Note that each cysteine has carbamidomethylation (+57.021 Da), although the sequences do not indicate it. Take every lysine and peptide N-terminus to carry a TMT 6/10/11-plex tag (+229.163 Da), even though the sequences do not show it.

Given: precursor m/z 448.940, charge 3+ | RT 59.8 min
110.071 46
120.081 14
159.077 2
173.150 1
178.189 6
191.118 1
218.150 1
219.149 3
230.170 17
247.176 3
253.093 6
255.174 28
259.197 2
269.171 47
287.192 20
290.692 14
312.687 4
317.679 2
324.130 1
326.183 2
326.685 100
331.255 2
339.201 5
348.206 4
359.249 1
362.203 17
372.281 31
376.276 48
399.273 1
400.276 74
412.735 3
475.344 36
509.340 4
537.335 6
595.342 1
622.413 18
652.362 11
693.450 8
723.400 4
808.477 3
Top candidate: GIHDAFVK, firm
Share of listed intensity explained: 86%
Backbone bonds with an ion: 7 of 7
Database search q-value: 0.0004
Source protein: Succinate-semialdehyde dehydrogenase, mitochondrial (ALDH5A1, P51649)
Position in protein: 351-358
Species: Homo sapiens
Neutral mass: 1343.798 Da
Fragment matches: immonium H at 110.071, immonium F at 120.081, cleaved tag at 230.170, int. HD at 253.093, a1 at 259.197, b3 2+ at 269.171, b1 at 287.192, b4-H2O 2+ at 317.679, int. HDA at 324.130, b4 2+ at 326.685, y1-NH3 at 359.249, b5 2+ at 362.203, a2 at 372.281, y1 at 376.276, b2 at 400.276, y2 at 475.344, a3 at 509.340, b3 at 537.335, y3 at 622.413, b4 at 652.362, y4 at 693.450, b5 at 723.400, y5 at 808.477

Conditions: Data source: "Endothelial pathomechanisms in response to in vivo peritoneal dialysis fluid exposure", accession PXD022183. This sample is of Homo sapiens origin. Micro-dissected arteriolar rings lysed in urea/thiourea/CHAPS buffer, FASP tryptic digestion, TMT 10-plex labelling, pooled, high-pH reverse-phase offline fractionation, low-pH nano-LC-MS/MS with data-dependent top-15 HCD on Orbitrap. The proteins underwent trypsin digestion. Fragment spectra were generated by HCD and measured on Q Exactive.